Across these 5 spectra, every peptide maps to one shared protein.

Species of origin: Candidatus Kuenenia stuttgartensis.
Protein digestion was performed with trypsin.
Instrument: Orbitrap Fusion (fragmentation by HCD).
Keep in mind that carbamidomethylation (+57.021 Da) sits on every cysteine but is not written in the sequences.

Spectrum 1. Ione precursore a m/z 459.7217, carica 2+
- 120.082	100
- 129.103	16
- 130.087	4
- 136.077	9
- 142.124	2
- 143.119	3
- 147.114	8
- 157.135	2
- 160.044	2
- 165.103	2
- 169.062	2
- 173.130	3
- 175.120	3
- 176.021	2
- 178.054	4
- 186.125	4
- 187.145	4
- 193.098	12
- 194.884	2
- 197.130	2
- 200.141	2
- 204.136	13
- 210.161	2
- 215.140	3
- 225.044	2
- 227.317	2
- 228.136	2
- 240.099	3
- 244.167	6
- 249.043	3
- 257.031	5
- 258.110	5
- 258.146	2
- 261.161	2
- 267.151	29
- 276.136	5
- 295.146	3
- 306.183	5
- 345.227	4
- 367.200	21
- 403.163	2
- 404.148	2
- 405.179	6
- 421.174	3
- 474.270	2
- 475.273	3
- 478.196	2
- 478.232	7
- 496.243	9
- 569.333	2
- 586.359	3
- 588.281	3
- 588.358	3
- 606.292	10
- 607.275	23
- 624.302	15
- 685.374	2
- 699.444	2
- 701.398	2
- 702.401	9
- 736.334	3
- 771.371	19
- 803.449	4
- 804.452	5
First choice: FFQEYGK
P(correct): 0.99
Could also be: none found
Peak annotations:
120.082 Imm-F
129.103 y1-H2O
130.087 y1-NH3
136.077 Imm-Y
147.114 y1
186.125 y2-H2O
204.136 y2
240.099 internal QE-H2O
258.110 internal QE
267.151 a2
276.136 internal FQ
295.146 b2
367.200 y3
403.163 internal QEY-H2O
405.179 internal FQE
421.174 internal QEY
478.196 internal QEYG
478.232 y4-H2O
496.243 y4
606.292 y5-H2O
607.275 y5-NH3
624.302 y5
771.371 y6

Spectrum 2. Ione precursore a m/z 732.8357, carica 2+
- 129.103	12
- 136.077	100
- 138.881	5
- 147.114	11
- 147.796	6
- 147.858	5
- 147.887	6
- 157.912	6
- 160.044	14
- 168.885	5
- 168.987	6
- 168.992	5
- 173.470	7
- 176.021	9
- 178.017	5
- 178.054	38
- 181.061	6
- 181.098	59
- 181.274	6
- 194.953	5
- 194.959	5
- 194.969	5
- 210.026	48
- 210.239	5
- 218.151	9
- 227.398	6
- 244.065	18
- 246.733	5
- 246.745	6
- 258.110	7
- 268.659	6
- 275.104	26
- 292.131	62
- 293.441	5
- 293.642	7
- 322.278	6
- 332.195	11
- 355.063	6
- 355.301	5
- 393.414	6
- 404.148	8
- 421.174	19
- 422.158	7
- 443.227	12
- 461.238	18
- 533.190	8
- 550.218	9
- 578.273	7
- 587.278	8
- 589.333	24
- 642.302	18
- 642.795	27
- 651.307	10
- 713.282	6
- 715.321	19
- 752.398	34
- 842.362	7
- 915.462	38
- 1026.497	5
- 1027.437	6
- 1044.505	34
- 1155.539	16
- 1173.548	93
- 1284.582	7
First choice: YQEEYYKENAK
P(correct): 0.99
Could also be: none found
Peak annotations:
129.103 y1-H2O
136.077 Imm-Y
147.114 y1
218.151 y2
258.110 internal QE
275.104 b2-NH3
292.131 b2
332.195 y3
404.148 b3-NH3
421.174 b3
422.158 internal EEY
443.227 y4-H2O
461.238 y4
533.190 b4-NH3
550.218 b4
578.273 y9-H2O++
587.278 y9++
589.333 y5
642.302 y10-H2O++
642.795 y10-NH3++
651.307 y10++
713.282 b5
752.398 y6
915.462 y7
1026.497 y8-H2O
1044.505 y8
1155.539 y9-H2O
1173.548 y9
1284.582 y10-NH3

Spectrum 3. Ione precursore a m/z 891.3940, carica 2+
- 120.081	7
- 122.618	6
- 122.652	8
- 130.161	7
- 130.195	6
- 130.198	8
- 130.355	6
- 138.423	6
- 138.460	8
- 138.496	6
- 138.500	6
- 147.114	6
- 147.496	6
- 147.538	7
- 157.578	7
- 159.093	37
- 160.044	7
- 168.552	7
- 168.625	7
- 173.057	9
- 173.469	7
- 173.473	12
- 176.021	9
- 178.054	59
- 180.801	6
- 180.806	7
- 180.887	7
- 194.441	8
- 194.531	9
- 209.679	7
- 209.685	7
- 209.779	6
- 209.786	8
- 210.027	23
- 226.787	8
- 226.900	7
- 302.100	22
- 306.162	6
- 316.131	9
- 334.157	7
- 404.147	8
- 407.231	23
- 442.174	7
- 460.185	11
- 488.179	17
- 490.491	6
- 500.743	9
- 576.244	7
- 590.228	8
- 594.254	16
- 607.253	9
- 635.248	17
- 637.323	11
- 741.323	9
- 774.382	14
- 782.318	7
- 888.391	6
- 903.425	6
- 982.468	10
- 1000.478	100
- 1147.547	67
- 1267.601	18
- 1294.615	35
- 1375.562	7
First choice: GDEWFFPEHTEPYK
P(correct): 0.99
Could also be: none found
Peak annotations:
120.081 Imm-F
147.114 y1
159.093 Imm-W
173.057 b2
302.100 b3
306.162 internal WF-CO
316.131 internal EW
334.157 internal WF
407.231 y3
460.185 a4
488.179 b4
500.743 y8++
594.254 internal PEHTE
607.253 a5
635.248 b5
637.323 y5
774.382 y6
782.318 b6
903.425 y7
982.468 y8-H2O
1000.478 y8
1147.547 y9
1294.615 y10
1375.562 b11

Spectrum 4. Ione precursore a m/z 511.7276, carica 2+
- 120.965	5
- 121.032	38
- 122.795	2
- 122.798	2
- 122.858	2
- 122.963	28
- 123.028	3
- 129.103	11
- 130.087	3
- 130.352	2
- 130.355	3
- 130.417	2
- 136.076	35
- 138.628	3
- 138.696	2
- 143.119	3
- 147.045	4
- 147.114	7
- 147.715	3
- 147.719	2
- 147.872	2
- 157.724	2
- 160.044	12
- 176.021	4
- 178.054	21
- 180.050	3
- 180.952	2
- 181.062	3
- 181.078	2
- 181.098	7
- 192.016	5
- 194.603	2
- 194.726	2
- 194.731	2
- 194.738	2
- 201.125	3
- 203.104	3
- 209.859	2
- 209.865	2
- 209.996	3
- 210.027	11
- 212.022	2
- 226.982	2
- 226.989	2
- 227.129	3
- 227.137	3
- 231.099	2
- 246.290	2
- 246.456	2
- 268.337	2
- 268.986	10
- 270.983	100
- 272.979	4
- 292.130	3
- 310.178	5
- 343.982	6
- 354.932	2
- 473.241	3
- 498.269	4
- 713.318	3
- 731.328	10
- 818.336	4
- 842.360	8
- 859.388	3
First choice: YQEEYYK
P(correct): 0.99
Could also be: none found
Peak annotations:
129.103 y1-H2O
130.087 y1-NH3
136.076 Imm-Y
147.114 y1
292.130 b2
310.178 y2
473.241 y3
713.318 y5-H2O
731.328 y5
842.360 y6-NH3
859.388 y6

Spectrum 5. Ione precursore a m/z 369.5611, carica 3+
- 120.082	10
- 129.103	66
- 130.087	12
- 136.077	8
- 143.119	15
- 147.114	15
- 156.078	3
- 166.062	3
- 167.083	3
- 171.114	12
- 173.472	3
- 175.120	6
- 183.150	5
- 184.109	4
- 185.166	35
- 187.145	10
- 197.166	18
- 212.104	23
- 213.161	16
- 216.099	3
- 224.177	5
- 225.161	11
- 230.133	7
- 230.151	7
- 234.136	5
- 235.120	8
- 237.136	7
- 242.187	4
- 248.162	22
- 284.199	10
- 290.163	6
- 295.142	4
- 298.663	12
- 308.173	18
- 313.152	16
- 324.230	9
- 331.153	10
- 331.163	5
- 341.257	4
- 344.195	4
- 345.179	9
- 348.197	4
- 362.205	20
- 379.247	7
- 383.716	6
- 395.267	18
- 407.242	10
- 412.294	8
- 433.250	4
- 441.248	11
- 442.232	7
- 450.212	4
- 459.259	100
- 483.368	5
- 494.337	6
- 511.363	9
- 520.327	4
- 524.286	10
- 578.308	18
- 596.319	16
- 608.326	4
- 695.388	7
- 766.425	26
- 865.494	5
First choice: KLVAVHPNTK
P(correct): 0.99
Could also be: none found
Peak annotations:
129.103 y1-H2O
130.087 y1-NH3
143.119 internal VA-CO
147.114 y1
171.114 internal VA
184.109 internal PN-CO
185.166 internal LV-CO
212.104 internal PN
213.161 internal LV
216.099 internal NT
224.177 b2-H2O
225.161 b2-NH3
230.133 y4++
230.151 y2-H2O
235.120 internal HP
237.136 internal VH
242.187 b2
248.162 y2
284.199 internal LVA
295.142 internal PNT-H2O
298.663 y5++
308.173 internal AVH
313.152 internal PNT
324.230 b3-NH3
341.257 b3
344.195 y3-H2O
345.179 y3-NH3
348.197 y6++
362.205 y3
383.716 y7++
395.267 b4-NH3
407.242 internal VAVH
412.294 b4
433.250 y8++
441.248 y4-H2O
442.232 y4-NH3
450.212 internal HPNT
459.259 y4
483.368 a5
494.337 b5-NH3
511.363 b5
578.308 y5-H2O
596.319 y5
695.388 y6
766.425 y7
865.494 y8

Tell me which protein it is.
Cytochrome c family protein (KsCSTR_29640, Q1Q5N8, Kuenenia stuttgartiensis).

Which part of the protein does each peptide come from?
YQEEYYK (34-40), YQEEYYKENAK (34-44), KLVAVHPNTK (108-117), FFQEYGK (325-331), GDEWFFPEHTEPYK (332-345).

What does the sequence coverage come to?
Coverage 12% (42/363 residues).